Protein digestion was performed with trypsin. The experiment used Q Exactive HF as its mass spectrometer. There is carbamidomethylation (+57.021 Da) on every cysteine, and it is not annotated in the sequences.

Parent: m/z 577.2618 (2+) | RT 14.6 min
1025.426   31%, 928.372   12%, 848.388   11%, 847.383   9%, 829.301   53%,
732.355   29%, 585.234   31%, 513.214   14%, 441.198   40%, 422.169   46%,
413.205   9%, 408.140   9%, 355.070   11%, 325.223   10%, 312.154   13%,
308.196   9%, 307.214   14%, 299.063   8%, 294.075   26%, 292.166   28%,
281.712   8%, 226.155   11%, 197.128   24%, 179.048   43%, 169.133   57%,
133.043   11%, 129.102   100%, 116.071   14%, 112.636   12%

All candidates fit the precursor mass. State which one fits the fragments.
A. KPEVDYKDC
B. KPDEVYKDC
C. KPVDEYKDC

Candidate C, KPVDEYKDC. Matched b and y fragment ions: 9 for A, 9 for B and 11 for C.

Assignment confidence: 0.99
Assignments: 179.048 -> y1, 294.075 -> y2, 422.169 -> y3, 585.234 -> y4, 829.301 -> y6, 928.372 -> y7, 1025.426 -> y8, 513.214 -> y8(2+), 226.155 -> b2, 325.223 -> b3, 732.355 -> b6, 307.214 -> b3-H2O, 308.196 -> b3-NH3, 169.133 -> PV-CO internal, 197.128 -> PV internal, 292.166 -> YK internal, 312.154 -> PVD internal, 408.140 -> DEY internal, 441.198 -> PVDE internal, 133.043 -> imm(C(cam))